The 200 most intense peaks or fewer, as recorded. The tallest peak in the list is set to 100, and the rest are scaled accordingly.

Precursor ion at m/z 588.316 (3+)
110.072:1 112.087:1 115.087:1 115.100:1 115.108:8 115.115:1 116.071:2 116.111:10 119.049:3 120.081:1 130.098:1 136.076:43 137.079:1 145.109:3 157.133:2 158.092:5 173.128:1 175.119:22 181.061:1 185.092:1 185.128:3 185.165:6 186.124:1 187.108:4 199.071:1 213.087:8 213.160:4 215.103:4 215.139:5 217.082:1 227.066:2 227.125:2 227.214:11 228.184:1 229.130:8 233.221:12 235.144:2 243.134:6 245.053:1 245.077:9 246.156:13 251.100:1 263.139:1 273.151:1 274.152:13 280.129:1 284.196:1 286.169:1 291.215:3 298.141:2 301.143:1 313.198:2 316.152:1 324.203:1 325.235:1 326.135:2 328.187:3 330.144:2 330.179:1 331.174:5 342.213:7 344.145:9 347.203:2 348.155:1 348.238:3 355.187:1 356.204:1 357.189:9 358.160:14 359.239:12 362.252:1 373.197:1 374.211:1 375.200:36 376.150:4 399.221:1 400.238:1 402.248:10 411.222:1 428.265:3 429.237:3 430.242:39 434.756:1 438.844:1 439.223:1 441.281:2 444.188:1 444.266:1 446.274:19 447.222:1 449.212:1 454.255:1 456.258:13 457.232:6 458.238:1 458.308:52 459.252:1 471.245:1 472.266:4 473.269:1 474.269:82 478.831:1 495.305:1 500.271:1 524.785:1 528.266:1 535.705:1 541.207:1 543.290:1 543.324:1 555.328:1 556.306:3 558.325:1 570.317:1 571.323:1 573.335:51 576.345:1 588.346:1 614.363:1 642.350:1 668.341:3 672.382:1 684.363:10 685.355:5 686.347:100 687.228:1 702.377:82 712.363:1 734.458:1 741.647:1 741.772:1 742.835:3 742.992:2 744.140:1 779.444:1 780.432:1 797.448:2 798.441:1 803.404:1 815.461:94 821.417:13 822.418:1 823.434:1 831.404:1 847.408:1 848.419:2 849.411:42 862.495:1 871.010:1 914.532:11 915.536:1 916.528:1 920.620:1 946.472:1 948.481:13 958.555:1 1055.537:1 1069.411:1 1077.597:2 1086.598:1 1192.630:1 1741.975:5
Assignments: 175.119 [y1]; 246.156 [y2]; 359.239 [y3]; 458.308 [y4]; 573.335 [y5]; 702.377 [y6]; 815.461 [y7]; 914.532 [y8]; 1077.597 [y9]; 1192.630 [y10]; 274.152 [b1]; 375.200 [b2]; 474.269 [b3]; 571.323 [b4]; 686.347 [b5]; 849.411 [b6]; 948.481 [b7]; 158.092 [y1-17]; 229.130 [y2-17]; 342.213 [y3-17]; 441.281 [y4-17]; 555.328 [y5-18]; 556.306 [y5-17]; 684.363 [y6-18]; 685.355 [y6-17]; 797.448 [y7-18]; 798.441 [y7-17]; 357.189 [b2-18]; 456.258 [b3-18]; 668.341 [b5-18]; 831.404 [b6-18]; 347.203 [a2]; 446.274 [a3]; 543.324 [a4]; 821.417 [a6]; 157.133 [int LA-28]; 185.092 [int PD-28]; 185.128 [int LA]; 185.165 [int VI-28]; 187.108 [int DV-28]; 213.087 [int PD]; 213.160 [int VI]; 215.103 [int DV]; 215.139 [int IE-28]; 217.082 [int ED-28]; 227.066 [int ED-18]; 235.144 [int YV-28]; 243.134 [int IE]; 245.077 [int ED]; 263.139 [int YV]; 284.196 [int VLA]; 326.135 [int EDV-18]; 328.187 [int DVL]; 344.145 [int EDV]; 358.160 [int IED]; 376.150 [int PDY]; 399.221 [int DVLA]; 457.232 [int VIED]; 112.087 [imm R-17]; 136.076 [imm Y]; 145.109 [tag ion]; 115.108 [reporter]; 115.115 [reporter]; 116.111 [reporter]; 137.079 [imm Y isotope]; 458.238 [int VIED isotope]; 822.418 [a6 isotope]; 915.536 [y8 isotope]
What it could be:
#1 (itraq4)-ETVPDYVIEDVLAR (prob. 99%)
Modifications: an iTRAQ 4-plex tag on the N-terminus
Explained intensity: 85%
Bond coverage: 13 of 13
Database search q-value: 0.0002
Source protein: Plasmid stable inheritance protein (pemK, A0A1D3FQI9)
Location: 95-108
Neutral mass: 1761.926 Da
Residues the ladder does not order: none

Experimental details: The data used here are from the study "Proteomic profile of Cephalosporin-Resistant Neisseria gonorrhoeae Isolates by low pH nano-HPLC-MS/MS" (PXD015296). The sample derives from Neisseria gonorrhoeae. Recorded for this sample: material: cells; medium: GC agar; time: 20 h growth; extract: whole-cell lysate, tryptic peptides; itraq channels: reference strain ATCC 49226 (114) and three cephalosporin-resistant clinical isolates (115, 116, 117). Enzyme: trypsin. The instrument used was Q Exactive.